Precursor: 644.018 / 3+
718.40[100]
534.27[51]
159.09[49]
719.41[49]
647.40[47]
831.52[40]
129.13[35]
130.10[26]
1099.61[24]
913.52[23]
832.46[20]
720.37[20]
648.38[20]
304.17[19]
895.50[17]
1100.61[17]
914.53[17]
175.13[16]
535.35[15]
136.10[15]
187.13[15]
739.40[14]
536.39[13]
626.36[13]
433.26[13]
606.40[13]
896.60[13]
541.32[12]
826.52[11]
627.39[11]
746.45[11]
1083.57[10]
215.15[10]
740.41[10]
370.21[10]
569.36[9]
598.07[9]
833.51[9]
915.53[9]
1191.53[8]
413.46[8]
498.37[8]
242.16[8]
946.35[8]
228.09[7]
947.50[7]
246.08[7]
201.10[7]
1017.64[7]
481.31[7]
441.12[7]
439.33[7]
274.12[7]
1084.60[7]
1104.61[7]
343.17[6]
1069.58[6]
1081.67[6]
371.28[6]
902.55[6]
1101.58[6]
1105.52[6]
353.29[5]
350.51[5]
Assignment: KQLQQLSSWLALTEER
Conf.: almost certain, 99%
Mods: none | Monoisotopic mass: 1929.0320 Da | Bond coverage: 14 of 15 | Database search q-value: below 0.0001 | Source protein: Utrophin (Utrn, E9Q6R7) | Location: 425-440 | Observed mass: 1929.032 Da | Stretches of unproven order: K1-Q2
Annotation: y6 at 718.40, y4 at 534.27, Imm-W at 159.09, y6 M+1 at 719.41, y5 at 647.40, y7 at 831.52, b2++ at 129.13, b9 at 1099.61, b8 at 913.52, y7 M+1 at 832.46, y5 M+1 at 648.38, y2 at 304.17, b8-H2O at 895.50, b9 M+1 at 1100.61, y1 at 175.13, y4 M+1 at 535.35, b6 at 739.40, b5 at 626.36, y3 at 433.26, b8-H2O M+1 at 896.60, b9-H2O++ at 541.32, b7 at 826.52, b3 at 370.21, b10-H2O++ at 598.07, y10 at 1191.53, b4 at 498.37, y8 at 1017.64, b4-NH3 at 481.31, y9 at 1104.61, b9-H2O at 1081.67, y9 M+1 at 1105.52, b3-NH3 at 353.29

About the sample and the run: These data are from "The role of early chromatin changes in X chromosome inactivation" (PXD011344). The sample comes from Mus musculus. The study examines the order of chromatin and transcription changes during X chromosome loss of activity, induced by doxycycline-driven Xist expression in female mouse embryonic stem cells. To find HDAC3 interaction partners, anti-FLAG immunoprecipitations from endogenously 3xFLAG-tagged HDAC3 cells were compared with untagged parental cells by label-free mass spectrometry, in five replicates each. The protease here was trypsin. Acquisition: HCD on Orbitrap Fusion. The fragment scans are low resolution (about ±0.5 m/z).